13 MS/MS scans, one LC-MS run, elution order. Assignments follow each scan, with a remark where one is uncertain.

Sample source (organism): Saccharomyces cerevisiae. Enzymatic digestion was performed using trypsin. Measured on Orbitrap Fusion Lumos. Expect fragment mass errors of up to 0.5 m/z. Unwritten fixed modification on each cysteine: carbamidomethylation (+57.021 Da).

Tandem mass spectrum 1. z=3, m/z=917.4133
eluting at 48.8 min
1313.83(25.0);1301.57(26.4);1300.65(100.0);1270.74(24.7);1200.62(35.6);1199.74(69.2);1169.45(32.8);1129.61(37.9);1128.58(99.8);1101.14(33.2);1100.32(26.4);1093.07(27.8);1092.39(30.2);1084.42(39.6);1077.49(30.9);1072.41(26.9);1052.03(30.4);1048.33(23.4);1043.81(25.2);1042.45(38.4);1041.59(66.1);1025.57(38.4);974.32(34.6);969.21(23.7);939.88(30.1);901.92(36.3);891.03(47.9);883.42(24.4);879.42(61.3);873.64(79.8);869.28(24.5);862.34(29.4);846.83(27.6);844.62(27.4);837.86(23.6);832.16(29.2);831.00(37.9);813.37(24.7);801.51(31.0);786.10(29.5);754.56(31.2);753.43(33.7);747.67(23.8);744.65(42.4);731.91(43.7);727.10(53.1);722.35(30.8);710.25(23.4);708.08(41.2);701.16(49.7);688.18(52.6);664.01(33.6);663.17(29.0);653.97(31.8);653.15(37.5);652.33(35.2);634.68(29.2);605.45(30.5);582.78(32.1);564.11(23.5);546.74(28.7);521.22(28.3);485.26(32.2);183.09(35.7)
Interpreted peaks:
- 183.09: a2
- 521.22: y10(2+)
- 652.33: y6
- 846.83: b17-18(2+) or b17-17(2+)
- 939.88: y19(2+)
- 1041.59: y10
- 1042.45: y10 iso1
- 1072.41: b10
- 1100.32: y22(2+)
- 1128.58: y11
- 1129.61: y11 iso1
- 1169.45: b11
- 1199.74: y12
- 1200.62: y12 iso1
- 1270.74: y25(2+)
- 1300.65: y13
- 1301.57: y13 iso1
- 1313.83: b13
Best candidate: LPSSS[Phospho]PHSQAPSGHTASSSTNTSSTTR, tentative, 55% / LPSSSPHS[Phospho]QAPSGHTASSSTNTSSTTR, doubtful, 20% / LPS[Phospho]SSPHSQAPSGHTASSSTNTSSTTR, doubtful, 10% / LPSS[Phospho]SPHSQAPSGHTASSSTNTSSTTR, doubtful, 10%
The site of the modification is ambiguous.

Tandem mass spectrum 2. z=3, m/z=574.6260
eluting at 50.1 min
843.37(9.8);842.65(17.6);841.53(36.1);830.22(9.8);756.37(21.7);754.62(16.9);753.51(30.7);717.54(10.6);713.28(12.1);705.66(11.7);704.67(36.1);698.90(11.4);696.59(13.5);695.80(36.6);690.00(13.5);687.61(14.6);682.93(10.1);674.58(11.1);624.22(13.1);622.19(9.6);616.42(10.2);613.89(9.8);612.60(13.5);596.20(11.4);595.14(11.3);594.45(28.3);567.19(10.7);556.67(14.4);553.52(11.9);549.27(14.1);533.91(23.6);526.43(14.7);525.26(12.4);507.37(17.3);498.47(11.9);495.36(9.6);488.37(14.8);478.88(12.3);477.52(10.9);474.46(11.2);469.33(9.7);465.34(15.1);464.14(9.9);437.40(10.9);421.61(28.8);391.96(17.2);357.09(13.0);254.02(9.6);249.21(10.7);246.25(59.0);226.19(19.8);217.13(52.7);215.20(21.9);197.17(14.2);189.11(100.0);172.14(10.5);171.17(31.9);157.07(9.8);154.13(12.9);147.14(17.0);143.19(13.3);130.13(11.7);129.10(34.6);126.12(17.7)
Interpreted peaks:
- 129.10: y1-18
- 147.14: y1
- 189.11: a2
- 217.13: b2
- 246.25: y2
- 488.37: y4
- 533.91: y9(2+)
- 616.42: y5
- 674.58: b12(2+)
- 690.00: b13-98(2+)
- 704.67: y13-98(2+)
- 753.51: y13(2+)
- 841.53: y7
- 842.65: y7 iso1
Best candidate: SEANSS[Phospho]PKPQKLEVK, leaning, 80% / SEANS[Phospho]SPKPQKLEVK, doubtful, 20%
The site of the modification is ambiguous.

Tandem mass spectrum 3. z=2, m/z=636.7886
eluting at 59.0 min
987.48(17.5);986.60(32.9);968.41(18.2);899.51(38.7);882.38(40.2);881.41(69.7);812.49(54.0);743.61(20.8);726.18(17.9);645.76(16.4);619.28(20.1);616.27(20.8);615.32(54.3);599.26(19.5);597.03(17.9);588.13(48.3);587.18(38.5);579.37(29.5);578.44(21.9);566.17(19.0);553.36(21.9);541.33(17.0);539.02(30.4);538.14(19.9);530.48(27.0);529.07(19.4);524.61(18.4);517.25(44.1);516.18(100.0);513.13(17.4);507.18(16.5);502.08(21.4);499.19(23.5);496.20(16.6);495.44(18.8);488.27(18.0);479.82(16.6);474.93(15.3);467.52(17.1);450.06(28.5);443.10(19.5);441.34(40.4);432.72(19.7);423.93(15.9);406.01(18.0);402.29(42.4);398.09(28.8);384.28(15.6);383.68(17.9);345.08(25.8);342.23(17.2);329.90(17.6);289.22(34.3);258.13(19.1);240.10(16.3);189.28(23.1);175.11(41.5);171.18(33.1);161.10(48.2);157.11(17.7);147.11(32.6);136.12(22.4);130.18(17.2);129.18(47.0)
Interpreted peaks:
- 157.11: y1-18
- 161.10: a2
- 171.18: b2-18
- 175.11: y1
- 258.13: b3-18
- 289.22: y2
- 345.08: b4-18
- 384.28: y3-18
- 402.29: y3
- 499.19: y8(2+) or y4-17
- 516.18: y4
- 517.25: y4 iso1
- 588.13: prec-98(2+)
- 615.32: y5
- 616.27: y5 iso1
- 812.49: y7-98
- 899.51: y8-98
- 986.60: y9-98
- 987.48: y9-98 iso1
Best candidate: TSSSS[Phospho]QVNLNR, leaning, 80% / TSS[Phospho]SSQVNLNR, doubtful, 10% / TSSS[Phospho]SQVNLNR, doubtful, 5%
The site of the modification is ambiguous.

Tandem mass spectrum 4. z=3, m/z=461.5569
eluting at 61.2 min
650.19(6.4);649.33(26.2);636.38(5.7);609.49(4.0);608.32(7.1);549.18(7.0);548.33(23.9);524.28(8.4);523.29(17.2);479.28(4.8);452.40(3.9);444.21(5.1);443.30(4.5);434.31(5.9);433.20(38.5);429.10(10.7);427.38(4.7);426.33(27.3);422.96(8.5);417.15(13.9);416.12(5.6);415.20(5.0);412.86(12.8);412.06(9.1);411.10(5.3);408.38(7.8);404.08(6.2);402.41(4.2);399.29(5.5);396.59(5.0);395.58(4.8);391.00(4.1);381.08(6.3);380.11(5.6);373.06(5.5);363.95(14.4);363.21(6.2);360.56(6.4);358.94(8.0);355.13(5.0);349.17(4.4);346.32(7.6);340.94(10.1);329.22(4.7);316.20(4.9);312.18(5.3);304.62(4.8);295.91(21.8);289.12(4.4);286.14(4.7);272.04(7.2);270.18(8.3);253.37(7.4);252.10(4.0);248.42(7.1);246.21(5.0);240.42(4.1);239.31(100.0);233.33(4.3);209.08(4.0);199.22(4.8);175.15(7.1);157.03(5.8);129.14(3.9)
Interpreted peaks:
- 129.14: a1
- 175.15: y1
- 270.18: b2
- 289.12: y2
- 346.32: y3
- 358.94: b6-18(2+)
- 415.20: y4-18
- 426.33: b4-98
- 427.38: b4-98 iso1
- 429.10: prec-98(3+)
- 433.20: y4
- 434.31: y4 iso1
- 523.29: b5-98
- 548.33: y5
- 549.18: y5 iso1
- 636.38: b6-98
- 649.33: y6
- 650.19: y6 iso1
Best candidate: RLSS[Phospho]PLTDSGNR, leaning, 65% / RLS[Phospho]SPLTDSGNR, doubtful, 30%
The site of the modification is ambiguous.

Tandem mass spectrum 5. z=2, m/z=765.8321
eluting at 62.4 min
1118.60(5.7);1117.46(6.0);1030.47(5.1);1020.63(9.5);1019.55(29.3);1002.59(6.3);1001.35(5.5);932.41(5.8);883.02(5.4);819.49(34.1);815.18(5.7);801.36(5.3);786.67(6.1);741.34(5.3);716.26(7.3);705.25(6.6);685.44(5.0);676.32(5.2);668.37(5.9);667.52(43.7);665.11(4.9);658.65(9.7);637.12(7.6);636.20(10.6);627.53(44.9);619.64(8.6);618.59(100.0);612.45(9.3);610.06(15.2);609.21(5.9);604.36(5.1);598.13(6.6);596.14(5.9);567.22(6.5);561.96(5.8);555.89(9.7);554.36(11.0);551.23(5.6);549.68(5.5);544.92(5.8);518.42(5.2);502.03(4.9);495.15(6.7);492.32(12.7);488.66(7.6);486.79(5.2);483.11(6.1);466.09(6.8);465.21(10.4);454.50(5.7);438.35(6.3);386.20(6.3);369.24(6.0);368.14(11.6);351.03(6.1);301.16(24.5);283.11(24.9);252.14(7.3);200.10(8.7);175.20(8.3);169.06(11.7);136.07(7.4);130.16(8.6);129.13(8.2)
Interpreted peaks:
- 129.13: y1-18
- 130.16: y1-17
- 169.06: b2-18
- 283.11: b3-18
- 301.16: b3
- 386.20: a4
- 483.11: b5-18
- 492.32: y5
- 705.25: y8-98
- 716.26: y7
- 819.49: y9-98
- 932.41: y10-98
- 1019.55: y11-98
- 1020.63: y11-98 iso1
- 1030.47: y10
- 1117.46: y11
Best candidate: EGNISINSGS[Phospho]GNSSK, tentative, 45% / EGNISINS[Phospho]GSGNSSK, doubtful, 25% / EGNISINSGSGNSS[Phospho]K, doubtful, 15% / EGNISINSGSGNS[Phospho]SK, doubtful, 10%
The site of the modification is ambiguous.

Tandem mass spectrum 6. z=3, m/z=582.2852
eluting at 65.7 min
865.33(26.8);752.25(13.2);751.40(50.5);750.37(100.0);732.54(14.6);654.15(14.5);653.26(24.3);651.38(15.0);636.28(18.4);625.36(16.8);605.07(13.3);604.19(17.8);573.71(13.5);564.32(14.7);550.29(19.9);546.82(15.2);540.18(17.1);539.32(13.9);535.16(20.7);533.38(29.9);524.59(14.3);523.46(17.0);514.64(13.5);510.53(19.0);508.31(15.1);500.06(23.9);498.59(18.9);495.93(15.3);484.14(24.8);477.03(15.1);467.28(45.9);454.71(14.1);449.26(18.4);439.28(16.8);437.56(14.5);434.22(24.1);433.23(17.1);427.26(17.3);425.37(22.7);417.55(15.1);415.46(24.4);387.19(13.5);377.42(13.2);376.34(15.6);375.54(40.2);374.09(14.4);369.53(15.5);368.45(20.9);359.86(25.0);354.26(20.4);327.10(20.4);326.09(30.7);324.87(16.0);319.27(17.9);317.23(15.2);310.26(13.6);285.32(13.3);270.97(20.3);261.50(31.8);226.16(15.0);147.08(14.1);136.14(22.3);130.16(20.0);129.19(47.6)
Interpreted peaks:
- 129.19: a1 or y1-18
- 136.14: immonium Y
- 147.08: y1
- 354.26: b3-98
- 425.37: y3
- 433.23: y7(2+)
- 434.22: b3-18
- 449.26: b8-98(2+)
- 467.28: b4-98
- 498.59: b8(2+)
- 539.32: y4
- 540.18: y9(2+)
- 546.82: b9(2+)
- 636.28: y5-17
- 653.26: y5
- 750.37: y6
- 751.40: y6 iso1
- 865.33: y7
Best candidate: RKS[Phospho]ITTIDPNNYDK, leaning, 75% / RKSIT[Phospho]TIDPNNYDK, doubtful, 15% / RKSITT[Phospho]IDPNNYDK, doubtful, 10%
The site of the modification is ambiguous.

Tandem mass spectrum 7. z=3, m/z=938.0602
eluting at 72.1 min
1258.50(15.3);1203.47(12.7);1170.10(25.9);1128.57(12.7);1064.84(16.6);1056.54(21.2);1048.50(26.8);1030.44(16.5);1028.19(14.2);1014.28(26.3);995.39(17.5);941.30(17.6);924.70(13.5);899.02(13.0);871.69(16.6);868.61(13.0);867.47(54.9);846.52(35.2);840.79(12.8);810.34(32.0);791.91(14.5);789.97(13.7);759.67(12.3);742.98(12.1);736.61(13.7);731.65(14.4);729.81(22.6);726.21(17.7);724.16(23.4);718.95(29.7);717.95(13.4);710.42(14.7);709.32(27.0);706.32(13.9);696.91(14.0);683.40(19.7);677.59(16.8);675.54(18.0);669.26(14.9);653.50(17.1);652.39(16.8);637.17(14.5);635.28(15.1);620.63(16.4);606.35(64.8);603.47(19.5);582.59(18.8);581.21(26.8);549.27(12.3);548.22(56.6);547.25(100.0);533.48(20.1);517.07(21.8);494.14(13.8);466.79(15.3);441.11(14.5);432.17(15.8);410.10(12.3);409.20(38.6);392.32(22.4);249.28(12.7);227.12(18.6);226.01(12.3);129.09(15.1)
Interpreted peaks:
- 129.09: a1
- 409.20: y3
- 410.10: y3 iso1
- 432.17: b3
- 547.25: b4
- 581.21: y5
- 635.28: y6-17
- 652.39: y6
- 709.32: y7
- 710.42: y7 iso1
- 810.34: y8
- 846.52: b7
- 867.47: y9
- 868.61: y9 iso1
- 1030.44: b9-18
- 1048.50: b9
- 1258.50: b11-17
Best candidate: RFQDPSDSDLNDDGDS[Phospho]TGTGAATPHR, tentative, 40% / RFQDPSDS[Phospho]DLNDDGDSTGTGAATPHR, tentative, 40% / RFQDPS[Phospho]DSDLNDDGDSTGTGAATPHR, doubtful, 5%
The site of the modification is ambiguous.

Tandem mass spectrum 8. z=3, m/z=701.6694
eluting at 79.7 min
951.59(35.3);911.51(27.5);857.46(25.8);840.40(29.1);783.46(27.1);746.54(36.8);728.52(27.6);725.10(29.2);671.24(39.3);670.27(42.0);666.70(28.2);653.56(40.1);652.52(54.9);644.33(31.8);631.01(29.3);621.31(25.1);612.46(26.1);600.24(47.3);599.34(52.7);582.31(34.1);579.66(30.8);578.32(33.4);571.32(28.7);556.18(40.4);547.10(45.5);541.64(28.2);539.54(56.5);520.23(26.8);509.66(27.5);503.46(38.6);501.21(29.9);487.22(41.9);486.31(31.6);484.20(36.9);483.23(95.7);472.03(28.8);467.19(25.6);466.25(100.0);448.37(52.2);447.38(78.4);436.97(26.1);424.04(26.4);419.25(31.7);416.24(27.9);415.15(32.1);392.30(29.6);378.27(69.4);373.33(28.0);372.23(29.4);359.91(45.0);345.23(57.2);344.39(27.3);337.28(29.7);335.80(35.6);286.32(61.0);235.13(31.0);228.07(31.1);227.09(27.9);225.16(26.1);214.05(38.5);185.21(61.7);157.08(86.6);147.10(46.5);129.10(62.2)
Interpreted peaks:
- 129.10: y1-18
- 147.10: y1
- 157.08: a2
- 185.21: b2
- 335.80: b6(2+)
- 345.23: y3
- 372.23: y7-98(2+)
- 392.30: b7(2+)
- 419.25: b4
- 501.21: y5-98
- 539.54: b9(2+)
- 556.18: b5
- 599.34: y5
- 670.27: b6
- 728.52: y6
- 783.46: b7
- 857.46: y8-98
- 911.51: y15(2+)
Best candidate: LAPHHNIFM[Oxidation]ANLESS[Phospho]PTK, fairly confident, 85% / LAPHHNIFM[Oxidation]ANLES[Phospho]SPTK, doubtful, 10%
The site of the modification is ambiguous.

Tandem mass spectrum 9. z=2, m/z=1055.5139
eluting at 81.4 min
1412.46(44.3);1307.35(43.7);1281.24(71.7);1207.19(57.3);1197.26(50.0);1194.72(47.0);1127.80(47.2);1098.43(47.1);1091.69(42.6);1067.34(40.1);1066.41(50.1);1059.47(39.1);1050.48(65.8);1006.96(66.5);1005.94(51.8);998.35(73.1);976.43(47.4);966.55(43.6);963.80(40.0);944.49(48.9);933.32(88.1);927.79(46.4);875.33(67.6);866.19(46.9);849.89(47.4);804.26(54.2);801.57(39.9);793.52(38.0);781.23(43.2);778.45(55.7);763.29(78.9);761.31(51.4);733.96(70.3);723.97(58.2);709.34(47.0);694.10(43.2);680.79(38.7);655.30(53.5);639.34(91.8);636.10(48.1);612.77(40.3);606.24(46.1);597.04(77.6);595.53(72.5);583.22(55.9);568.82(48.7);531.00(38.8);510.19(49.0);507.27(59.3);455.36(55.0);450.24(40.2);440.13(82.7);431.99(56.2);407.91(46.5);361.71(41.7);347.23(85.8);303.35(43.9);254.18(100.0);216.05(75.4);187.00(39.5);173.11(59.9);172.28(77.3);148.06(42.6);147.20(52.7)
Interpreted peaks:
- 254.18: b2
- 440.13: b4
- 763.29: b7
- 804.26: y7
- 875.33: y8
- 1006.96: prec-98(2+)
- 1050.48: b10-98
Best candidate: RPSVT[Phospho]AAQQESACEGVLVK, leaning, 65% / RPSVTAAQQES[Phospho]ACEGVLVK, doubtful, 25% / RPS[Phospho]VTAAQQESACEGVLVK, doubtful, 5%
The site of the modification is ambiguous.

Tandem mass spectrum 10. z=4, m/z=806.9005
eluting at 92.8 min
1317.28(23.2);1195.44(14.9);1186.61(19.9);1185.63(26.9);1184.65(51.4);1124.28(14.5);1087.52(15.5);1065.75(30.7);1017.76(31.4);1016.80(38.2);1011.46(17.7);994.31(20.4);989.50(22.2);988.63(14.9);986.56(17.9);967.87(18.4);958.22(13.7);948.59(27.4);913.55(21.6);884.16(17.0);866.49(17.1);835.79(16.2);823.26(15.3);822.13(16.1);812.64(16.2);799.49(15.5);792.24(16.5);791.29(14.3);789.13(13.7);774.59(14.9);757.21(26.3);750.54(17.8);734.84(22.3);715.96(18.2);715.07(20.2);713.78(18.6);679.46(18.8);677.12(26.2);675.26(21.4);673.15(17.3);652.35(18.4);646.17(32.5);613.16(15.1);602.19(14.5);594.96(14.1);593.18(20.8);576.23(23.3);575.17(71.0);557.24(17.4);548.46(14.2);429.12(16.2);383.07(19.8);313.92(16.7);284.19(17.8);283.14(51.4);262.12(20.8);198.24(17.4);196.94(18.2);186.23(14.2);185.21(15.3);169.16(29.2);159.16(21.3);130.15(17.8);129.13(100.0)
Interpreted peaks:
- 129.13: y1-18
- 262.12: y2
- 383.07: b3
- 548.46: b11-98(2+)
- 557.24: y5-18
- 575.17: y5
- 576.23: y5 iso1
- 593.18: b5
- 646.17: y6
- 757.21: y7-17 or b15-98(2+)
- 967.87: y18(2+)
- 988.63: b28(3+) or y9
- 994.31: b9
- 1016.80: y19(2+)
- 1087.52: y10
- 1184.65: y11
- 1185.63: y11 iso1
Best candidate: KSS[Phospho]PISNEAAKPSFSFPGKPVDVQAPTDDK, tentative, 60% / KS[Phospho]SPISNEAAKPSFSFPGKPVDVQAPTDDK, doubtful, 20% / KSSPIS[Phospho]NEAAKPSFSFPGKPVDVQAPTDDK, doubtful, 10%
The site of the modification is ambiguous.

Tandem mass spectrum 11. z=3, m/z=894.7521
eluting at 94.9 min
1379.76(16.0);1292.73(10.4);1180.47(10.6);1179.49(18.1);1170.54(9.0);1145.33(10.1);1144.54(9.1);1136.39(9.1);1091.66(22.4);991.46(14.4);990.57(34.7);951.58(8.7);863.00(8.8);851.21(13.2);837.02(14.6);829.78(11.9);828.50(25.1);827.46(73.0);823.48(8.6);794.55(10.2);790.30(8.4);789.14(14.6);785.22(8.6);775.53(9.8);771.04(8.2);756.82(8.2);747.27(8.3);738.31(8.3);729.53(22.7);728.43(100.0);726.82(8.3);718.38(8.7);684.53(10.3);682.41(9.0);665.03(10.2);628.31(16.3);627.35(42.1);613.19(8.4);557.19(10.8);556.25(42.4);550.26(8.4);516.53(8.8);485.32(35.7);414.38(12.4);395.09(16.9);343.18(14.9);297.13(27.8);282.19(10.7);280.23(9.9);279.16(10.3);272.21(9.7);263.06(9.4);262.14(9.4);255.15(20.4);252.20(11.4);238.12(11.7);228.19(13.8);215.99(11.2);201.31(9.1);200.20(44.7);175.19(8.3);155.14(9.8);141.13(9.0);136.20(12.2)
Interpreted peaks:
- 136.20: immonium Y
- 175.19: y1
- 200.20: a2
- 228.19: b2
- 255.15: y2-17 or b5-98(2+)
- 272.21: y2
- 297.13: b3-98
- 343.18: y3
- 395.09: b3
- 414.38: y4 or y9(2+)
- 485.32: y5
- 556.25: y6
- 557.19: y6 iso1
- 627.35: y7
- 628.31: y7 iso1
- 728.43: y8
- 729.53: y8 iso1
- 747.27: b15-98(2+)
- 827.46: y9
- 828.50: y9 iso1
- 951.58: y19(2+)
- 990.57: y10
- 991.46: y10 iso1
- 1091.66: y11
- 1144.54: y23(2+)
- 1170.54: b23(2+)
- 1292.73: y13
- 1379.76: y14
Best candidate: NIS[Phospho]PDSSLSHNASSNTYVTAAAAAPR, leaning, 80% / NISPDSSLS[Phospho]HNASSNTYVTAAAAAPR, doubtful, 10% / NISPDSS[Phospho]LSHNASSNTYVTAAAAAPR, doubtful, 5%
The site of the modification is ambiguous.

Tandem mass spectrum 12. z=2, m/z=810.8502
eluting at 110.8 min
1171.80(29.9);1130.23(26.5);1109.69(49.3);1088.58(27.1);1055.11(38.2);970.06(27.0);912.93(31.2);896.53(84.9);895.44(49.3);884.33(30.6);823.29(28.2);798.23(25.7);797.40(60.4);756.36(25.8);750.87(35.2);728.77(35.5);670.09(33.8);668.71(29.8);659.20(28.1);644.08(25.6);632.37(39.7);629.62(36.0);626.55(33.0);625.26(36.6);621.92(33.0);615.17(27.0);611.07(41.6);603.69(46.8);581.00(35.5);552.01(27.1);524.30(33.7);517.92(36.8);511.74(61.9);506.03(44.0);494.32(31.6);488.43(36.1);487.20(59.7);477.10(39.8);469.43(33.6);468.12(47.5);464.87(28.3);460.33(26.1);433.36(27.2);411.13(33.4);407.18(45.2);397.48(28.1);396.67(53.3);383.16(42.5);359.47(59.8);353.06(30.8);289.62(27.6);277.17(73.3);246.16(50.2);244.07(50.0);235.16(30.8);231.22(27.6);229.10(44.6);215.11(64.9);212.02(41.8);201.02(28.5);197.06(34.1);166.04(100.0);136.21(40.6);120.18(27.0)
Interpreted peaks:
- 201.02: a2
- 229.10: b2
- 246.16: y2
- 487.20: y4
- 615.17: y5
- 797.40: y7-98
- 798.23: y7-98 iso1
- 895.44: y7
- 896.53: y8-98
Best candidate: NNS[Phospho]GSSVS[Phospho]LQQLAR, leaning, 70% / NNSGSS[Phospho]VS[Phospho]LQQLAR, doubtful, 15% / NNSGS[Phospho]SVS[Phospho]LQQLAR, doubtful, 10%
The site of the modification is ambiguous.

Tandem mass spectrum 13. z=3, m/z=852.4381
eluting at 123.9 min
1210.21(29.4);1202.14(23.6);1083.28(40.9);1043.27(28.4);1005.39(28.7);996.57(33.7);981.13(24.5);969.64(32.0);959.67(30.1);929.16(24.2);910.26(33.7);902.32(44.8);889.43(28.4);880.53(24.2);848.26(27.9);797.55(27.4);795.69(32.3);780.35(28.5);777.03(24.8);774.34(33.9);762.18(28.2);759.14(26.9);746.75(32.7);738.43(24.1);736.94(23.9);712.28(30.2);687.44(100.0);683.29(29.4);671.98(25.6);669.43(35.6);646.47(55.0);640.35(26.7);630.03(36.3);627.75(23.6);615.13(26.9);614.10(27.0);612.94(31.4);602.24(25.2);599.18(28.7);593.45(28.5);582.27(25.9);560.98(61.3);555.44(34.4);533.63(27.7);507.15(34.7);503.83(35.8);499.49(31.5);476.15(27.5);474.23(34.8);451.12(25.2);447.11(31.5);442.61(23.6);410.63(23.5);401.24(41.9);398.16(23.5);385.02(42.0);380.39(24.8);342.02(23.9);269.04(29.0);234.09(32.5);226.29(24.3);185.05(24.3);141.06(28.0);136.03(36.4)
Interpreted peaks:
- 234.09: y2
- 269.04: b3-18
- 398.16: b5-17 or b9(2+)
- 582.27: b7-17
- 599.18: b7
- 687.44: y7
- 736.94: b16(2+)
- 780.35: b17(2+) or b18-98(2+)
- 996.57: y10
Best candidate: NATGAAIPVAGPSST[Phospho]PSPVIPVADASK, doubtful, 25% / NATGAAIPVAGPSSTPS[Phospho]PVIPVADASK, doubtful, 15% / NATGAAIPVAGPSS[Phospho]TPSPVIPVADASK, doubtful, 10% / NATGAAIPVAGPS[Phospho]STPSPVIPVADASK, doubtful, 10%
The site of the modification is ambiguous.